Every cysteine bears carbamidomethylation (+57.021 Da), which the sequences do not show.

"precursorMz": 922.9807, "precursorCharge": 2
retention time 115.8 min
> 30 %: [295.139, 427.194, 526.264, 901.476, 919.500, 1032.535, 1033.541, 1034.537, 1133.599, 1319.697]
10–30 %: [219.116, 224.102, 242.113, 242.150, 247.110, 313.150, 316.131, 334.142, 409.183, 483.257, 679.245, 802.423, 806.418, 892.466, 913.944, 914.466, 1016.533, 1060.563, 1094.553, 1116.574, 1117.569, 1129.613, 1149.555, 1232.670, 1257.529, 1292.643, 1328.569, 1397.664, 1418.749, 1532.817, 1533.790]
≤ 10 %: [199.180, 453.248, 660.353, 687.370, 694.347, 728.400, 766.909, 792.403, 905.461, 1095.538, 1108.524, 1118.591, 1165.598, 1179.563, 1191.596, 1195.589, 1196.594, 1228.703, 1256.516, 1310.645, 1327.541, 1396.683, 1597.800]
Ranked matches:
1. [Carbamyl]-PTANVSVVDLTCRLEK, confident
Elemental formula: C77H133N23O27S
Calculated monoisotopic mass: 1843.9462 Da
Share of listed intensity explained: 58%
Observed mass: 1843.947 Da
What each peak is:
| m/z | ion |
|---|---|
| 806.418 | y6 |
| 919.500 | y7 +L |
| 1034.537 | y8 +D |
| 1133.599 | y9 +V |
| 1232.670 | y10 +V |
| 1319.697 | y11 +S |
| 660.353 | y11^2 |
| 1418.749 | y12 +V |
| 1532.817 | y13 +N |
| 766.909 | y13^2 |
| 802.423 | y14^2 +A |
| 242.113 | b2 +[Carbamyl]-PT |
| 313.150 | b3 +A |
| 427.194 | b4 +N |
| 526.264 | b5 +V |
| 687.370 | y5-H2O |
| 901.476 | y7-H2O |
| 1016.533 | y8-H2O |
| 1116.574 | y9-NH3 |
| 224.102 | b2-H2O |
| 295.139 | b3-H2O |
| 409.183 | b4-H2O |
| 694.347 | b7-H2O |
| 914.466 | precursor-NH3^2 |
| 1117.569 | y9-NH3 iso1 |

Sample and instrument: Species of origin: Homo sapiens. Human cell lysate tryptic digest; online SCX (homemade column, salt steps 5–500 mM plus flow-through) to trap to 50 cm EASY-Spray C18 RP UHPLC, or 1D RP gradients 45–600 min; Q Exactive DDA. Conditions of this sample: run type: fraction series; material: cell lysate tryptic digest; method: 2D SCX-RP UHPLC-MS/MS, long gradients; fraction: SCX 20 mM salt step. Which fragmentation method? HCD.